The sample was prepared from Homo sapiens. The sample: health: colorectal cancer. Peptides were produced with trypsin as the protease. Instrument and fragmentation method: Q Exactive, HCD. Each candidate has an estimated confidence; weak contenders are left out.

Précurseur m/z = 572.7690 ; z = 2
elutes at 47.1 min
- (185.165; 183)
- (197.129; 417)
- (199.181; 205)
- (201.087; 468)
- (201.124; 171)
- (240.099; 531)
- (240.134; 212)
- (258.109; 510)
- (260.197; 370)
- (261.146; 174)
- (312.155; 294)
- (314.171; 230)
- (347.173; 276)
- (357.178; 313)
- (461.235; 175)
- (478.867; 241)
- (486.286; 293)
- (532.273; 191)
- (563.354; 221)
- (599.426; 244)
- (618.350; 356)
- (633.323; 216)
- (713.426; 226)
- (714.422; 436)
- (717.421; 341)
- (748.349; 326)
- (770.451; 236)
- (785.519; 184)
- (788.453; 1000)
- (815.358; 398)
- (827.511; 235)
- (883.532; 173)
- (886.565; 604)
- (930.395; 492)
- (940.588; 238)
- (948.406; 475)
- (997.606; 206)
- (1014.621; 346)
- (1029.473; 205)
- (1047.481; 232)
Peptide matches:
#1 PVDFTGYW[Dioxidation]K (prob. 0.35)
Peak annotations:
- (185.165; 183) none
- (197.129; 417) b2
- (199.181; 205) none
- (201.087; 468) none
- (201.124; 171) none
- (240.099; 531) none
- (240.134; 212) none
- (258.109; 510) none
- (260.197; 370) none
- (261.146; 174) none
- (312.155; 294) b3
- (314.171; 230) none
- (347.173; 276) y2-H2O
- (357.178; 313) none
- (461.235; 175) none
- (478.867; 241) none
- (486.286; 293) none
- (532.273; 191) none
- (563.354; 221) none
- (599.426; 244) none
- (618.350; 356) none
- (633.323; 216) none
- (713.426; 226) none
- (714.422; 436) none
- (717.421; 341) none
- (748.349; 326) none
- (770.451; 236) none
- (785.519; 184) none
- (788.453; 1000) none
- (815.358; 398) y6-H2O
- (827.511; 235) none
- (883.532; 173) none
- (886.565; 604) none
- (930.395; 492) y7-H2O
- (940.588; 238) none
- (948.406; 475) y7
- (997.606; 206) none
- (1014.621; 346) none
- (1029.473; 205) y8-H2O
- (1047.481; 232) y8